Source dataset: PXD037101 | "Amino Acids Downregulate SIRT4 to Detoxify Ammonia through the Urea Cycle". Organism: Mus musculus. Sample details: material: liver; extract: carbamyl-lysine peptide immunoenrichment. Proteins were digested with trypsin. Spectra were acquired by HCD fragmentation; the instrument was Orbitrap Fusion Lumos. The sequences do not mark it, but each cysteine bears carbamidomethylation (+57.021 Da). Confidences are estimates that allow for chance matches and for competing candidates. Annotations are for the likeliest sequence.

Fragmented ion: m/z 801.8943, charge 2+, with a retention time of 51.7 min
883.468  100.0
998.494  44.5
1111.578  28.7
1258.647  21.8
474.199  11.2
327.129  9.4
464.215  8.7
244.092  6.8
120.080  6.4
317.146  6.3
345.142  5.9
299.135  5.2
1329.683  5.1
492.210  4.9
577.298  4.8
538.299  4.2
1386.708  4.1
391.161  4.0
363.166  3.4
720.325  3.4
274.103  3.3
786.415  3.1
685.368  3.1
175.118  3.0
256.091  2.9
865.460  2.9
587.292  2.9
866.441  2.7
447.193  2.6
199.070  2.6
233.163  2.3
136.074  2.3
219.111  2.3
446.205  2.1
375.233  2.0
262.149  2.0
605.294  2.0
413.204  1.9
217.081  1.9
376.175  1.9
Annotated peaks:
175.118	y(1)
262.149	y(2)
375.233	y(3)
538.299	y(4)
685.368	y(5)
786.415	y(6)
883.468	y(7)
998.494	y(8)
1111.578	y(9)
1258.647	y(10)
1329.683	y(11)
1386.708	y(12)
217.081	b(2)
274.103	b(3)
345.142	b(4)
492.210	b(5)
605.294	b(6)
720.325	b(7)
865.460	y(7)-H2O
866.441	y(7)-NH3
199.070	b(2)-H2O
256.091	b(3)-H2O
327.129	b(4)-H2O
474.199	b(5)-H2O
317.146	a(4)
464.215	a(5)
577.298	a(6)
219.111	internal AF
244.092	internal N[Deamidated]GA
391.161	internal N[Deamidated]GAF
120.080	immonium F
136.074	immonium Y
Assignment: TN[Deamidated]GAFIDPTFYLSR [0.98]
Precursor error: +0.9 ppm
Matched intensity: 93%
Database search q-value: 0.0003
Neutral mass: 1601.774 Da
Order not fixed by the main ion series: T1-N2